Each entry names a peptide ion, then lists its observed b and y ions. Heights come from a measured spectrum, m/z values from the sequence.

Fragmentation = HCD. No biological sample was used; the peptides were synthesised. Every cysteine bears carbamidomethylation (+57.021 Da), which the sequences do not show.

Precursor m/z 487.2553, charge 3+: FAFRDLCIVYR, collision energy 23
621.327 = 100 y9 2+, 656.845 = 53 y10 2+, 437.251 = 31 y3, 550.335 = 25 y4,
219.113 = 13 b2, 455.716 = 12 b7 2+, 338.182 = 12 y2, 910.424 = 11 b7,
710.365 = 8 y5, 750.393 = 8 b6, 547.792 = 6 y8 2+, 355.686 = 4 y5 2+,
1023.508 = 3 b8, 275.671 = 3 y4 2+, 512.258 = 3 b8 2+, 375.700 = 2 b6 2+,
637.309 = 2 b5, 319.158 = 2 b5 2+, 175.119 = 1 y1, 561.792 = 1 b9 2+,
522.282 = 1 b4, 823.449 = 1 y6, 412.228 = 1 y6 2+, 261.645 = 1 b4 2+,
366.181 = 1 b3, 938.476 = 1 y7

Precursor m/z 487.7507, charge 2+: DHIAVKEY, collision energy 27
253.093 = 100 b2, 366.177 = 35 b3, 609.324 = 33 y5, 722.408 = 30 y6,
397.214 = 22 b7 2+, 437.214 = 22 b4, 430.237 = 22 y7 2+, 439.219 = 21 y3,
536.283 = 20 b5, 182.081 = 12 y1, 538.287 = 9 y4, 311.124 = 5 y2,
664.378 = 3 b6, 793.420 = 3 b7, 332.692 = 1 b6 2+

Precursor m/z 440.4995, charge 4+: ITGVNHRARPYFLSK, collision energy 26
549.302 = 100 y14 3+, 515.620 = 51 y13 3+, 706.881 = 4 b12 2+, 215.139 = 4 b2,
147.113 = 2 y1, 234.145 = 2 y2, 633.347 = 1 b11 2+, 657.361 = 1 y5,
538.295 = 1 b14 3+, 496.613 = 1 y12 3+, 754.413 = 1 y6, 463.590 = 1 y11 3+,
694.881 = 1 y11 2+, 772.926 = 1 y13 2+, 491.279 = 1 y8 2+, 637.859 = 1 y10 2+,
744.415 = 1 y12 2+, 471.590 = 1 b12 3+, 347.229 = 1 y3, 485.272 = 1 b5,
763.423 = 1 b13 2+, 425.575 = 1 y10 3+, 509.284 = 1 b13 3+

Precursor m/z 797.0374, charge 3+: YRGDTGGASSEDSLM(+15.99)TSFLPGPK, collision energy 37
398.240 = 100 y4, 244.166 = 21 y2, 846.472 = 20 y8, 778.348 = 18 b8,
301.187 = 15 y3, 745.424 = 13 y7, 1196.481 = 13 b12, 707.311 = 13 b7,
865.380 = 12 b9, 511.324 = 10 y5, 993.507 = 8 y9, 492.220 = 8 b4,
1283.513 = 7 b13, 952.412 = 6 b10, 658.392 = 6 y6, 147.113 = 5 y1,
1081.454 = 5 b11, 650.289 = 4 b6, 320.172 = 2 b2, 642.260 = 2 b13 2+,
593.268 = 2 b5, 433.194 = 2 b9 2+

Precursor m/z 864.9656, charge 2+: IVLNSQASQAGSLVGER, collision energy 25
1003.517 = 100 y10, 758.889 = 99 y15 2+, 361.183 = 87 y3, 717.389 = 84 y7,
1074.554 = 80 y11, 788.426 = 72 y8, 213.160 = 62 b2, 916.485 = 50 y9,
1289.644 = 48 y13, 1202.612 = 45 y12, 1403.687 = 44 y14, 460.251 = 39 y4,
726.414 = 33 b7, 175.119 = 28 y1, 1516.771 = 24 y15, 440.287 = 14 b4,
573.336 = 14 y5

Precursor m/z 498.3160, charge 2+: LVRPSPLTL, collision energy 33
763.482 = 100 b7, 233.150 = 54 y2, 553.346 = 50 b5, 864.530 = 27 b8,
132.102 = 25 y1, 369.261 = 17 b3, 325.703 = 14 b6 2+, 432.769 = 13 b8 2+,
466.314 = 7 b4, 783.472 = 6 y7, 277.176 = 3 b5 2+, 213.160 = 3 b2,
443.286 = 3 y4, 650.398 = 3 b6, 882.541 = 2 y8, 382.245 = 2 b7 2+,
627.371 = 1 y6

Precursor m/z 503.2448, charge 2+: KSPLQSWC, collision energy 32
179.048 = 100 y1, 365.128 = 13 y2, 641.362 = 9 b6, 554.330 = 7 b5,
216.134 = 7 b2, 827.441 = 6 b7, 790.355 = 4 y6, 452.160 = 3 y3,
580.218 = 1 y4

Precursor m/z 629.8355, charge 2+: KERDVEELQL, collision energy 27
564.288 = 100 b9 2+, 999.511 = 85 b8, 500.259 = 57 b8 2+, 886.427 = 40 b7,
443.717 = 23 b7 2+, 260.160 = 21 y2, 757.384 = 20 b6, 1127.569 = 10 b9,
628.341 = 9 b5, 373.245 = 7 y3, 529.273 = 6 b4, 132.102 = 6 y1,
1001.526 = 6 y8, 1130.569 = 5 y9

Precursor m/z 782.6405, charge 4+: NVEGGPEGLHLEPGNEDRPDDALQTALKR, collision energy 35
948.482 = 100 y17 2+, 214.119 = 52 b2, 175.119 = 43 y1, 972.148 = 38 y27 3+,
1069.545 = 35 y19 2+, 929.134 = 34 y26 3+, 1013.003 = 33 y18 2+, 1138.075 = 28 y20 2+,
692.389 = 27 y12 2+, 759.052 = 17 y20 3+, 343.161 = 13 b3, 891.119 = 12 y24 3+,
749.902 = 12 y13 2+, 910.126 = 12 y25 3+, 1015.589 = 12 y9, 1223.128 = 10 y22 2+,
1227.669 = 10 y11, 815.754 = 9 y22 3+, 588.383 = 8 y5, 899.956 = 7 y16 2+,
1194.617 = 6 y21 2+, 1287.649 = 4 y23 2+, 871.445 = 4 y15 2+, 416.298 = 3 y3,
487.335 = 3 y4, 716.441 = 3 y6, 303.214 = 3 y2

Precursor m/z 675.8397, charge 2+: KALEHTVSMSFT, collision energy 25
542.776 = 100 b10 2+, 616.311 = 96 b11 2+, 997.514 = 66 b9, 1084.546 = 57 b10,
267.134 = 56 y2, 499.260 = 43 b9 2+, 779.441 = 39 b7, 579.325 = 26 b5,
866.473 = 18 b8, 433.740 = 17 b8 2+, 680.373 = 16 b6, 909.413 = 15 y8,
354.166 = 15 y3, 1222.577 = 12 y11, 120.066 = 12 y1, 772.355 = 12 y7,
572.238 = 12 y5, 671.307 = 11 y6, 442.266 = 10 b4, 1151.540 = 10 y10,
1231.614 = 9 b11, 200.139 = 8 b2, 313.223 = 7 b3, 1038.456 = 7 y9,
485.206 = 4 y4, 390.224 = 3 b7 2+, 340.690 = 2 b6 2+

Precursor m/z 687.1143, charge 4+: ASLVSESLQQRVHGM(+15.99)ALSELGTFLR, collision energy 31
792.409 = 100 y21 3+, 593.341 = 74 y5, 825.432 = 55 y22 3+, 175.119 = 32 y1,
922.499 = 30 y8, 159.076 = 27 b2, 820.415 = 26 b15 2+, 763.399 = 22 y20 3+,
706.425 = 22 y6, 787.420 = 19 b8, 720.385 = 19 y19 3+, 1020.513 = 19 b19 2+,
912.475 = 19 b17 2+, 863.127 = 18 y23 3+, 272.160 = 18 b3, 655.842 = 17 y12 2+,
435.271 = 16 y3, 371.229 = 12 b4, 915.986 = 11 y16 2+, 857.779 = 10 b24 3+,
288.203 = 9 y2, 724.372 = 9 y13 2+, 536.319 = 9 y4, 691.374 = 7 y18 3+,
587.304 = 7 b6, 218.139 = 4 y3 2+